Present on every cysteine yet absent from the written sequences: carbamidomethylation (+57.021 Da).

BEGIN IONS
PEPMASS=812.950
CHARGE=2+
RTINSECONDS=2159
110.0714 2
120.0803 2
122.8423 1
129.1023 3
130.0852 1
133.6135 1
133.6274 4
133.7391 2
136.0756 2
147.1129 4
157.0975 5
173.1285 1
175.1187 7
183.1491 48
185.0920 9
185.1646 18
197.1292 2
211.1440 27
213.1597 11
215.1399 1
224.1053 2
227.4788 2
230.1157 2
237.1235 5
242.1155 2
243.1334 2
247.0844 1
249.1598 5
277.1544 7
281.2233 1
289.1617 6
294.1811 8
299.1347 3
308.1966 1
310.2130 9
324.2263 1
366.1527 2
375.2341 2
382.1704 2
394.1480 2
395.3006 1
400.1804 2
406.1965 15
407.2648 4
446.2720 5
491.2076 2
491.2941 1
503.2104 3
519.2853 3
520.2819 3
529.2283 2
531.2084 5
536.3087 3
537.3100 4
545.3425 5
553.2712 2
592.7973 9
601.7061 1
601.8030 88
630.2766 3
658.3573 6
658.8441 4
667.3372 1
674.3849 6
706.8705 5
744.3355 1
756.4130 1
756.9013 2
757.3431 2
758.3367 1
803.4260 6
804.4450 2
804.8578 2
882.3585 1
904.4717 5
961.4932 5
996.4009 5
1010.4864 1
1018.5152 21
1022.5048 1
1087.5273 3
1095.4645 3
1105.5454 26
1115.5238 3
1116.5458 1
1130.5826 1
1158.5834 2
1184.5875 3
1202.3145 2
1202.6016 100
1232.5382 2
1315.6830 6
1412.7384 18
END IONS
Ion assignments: y1 (175.1187); y3 (375.2341); y4 (446.2720); y5 (545.3425); y6 (674.3849); y7 (803.4260); y8 (904.4717); y9 (961.4932); y10 (1018.5152); y11 (1105.5454); y12 (1202.6016); y12++ (601.8030); y13 (1315.6830); y14 (1412.7384); y14++ (706.8705); y15++ (756.4130); b2 (213.1597); b3 (310.2130); y11-H2O (1087.5273); y12-H2O (1184.5875); y12-H2O++ (592.7973); a2 (185.1646); internal PS-CO (157.0975); internal PL-CO (183.1491); internal PS (185.0920); internal VP (197.1292); internal PL (211.1440); internal PSG (242.1155); internal PSGG (299.1347); internal PLP (308.1966); internal PSGGT (400.1804); internal VPLP (407.2648); internal PSGGTE (529.2283)
First choice: LVPLPSGGTEEVATVR
Confidence in the match: high, 99%
Mods: none
Matched intensity: 74%
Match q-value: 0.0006
Species: Bos taurus
Observed mass: 1623.885 Da
Termini: one end was not made by the enzyme

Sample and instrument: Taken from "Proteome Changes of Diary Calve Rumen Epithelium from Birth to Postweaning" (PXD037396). Source species: Bos taurus. The sample: strain: Holstein; material: rumen epithelium. Digestion was done with trypsin. MS/MS on Q Exactive HF, fragmentation by HCD.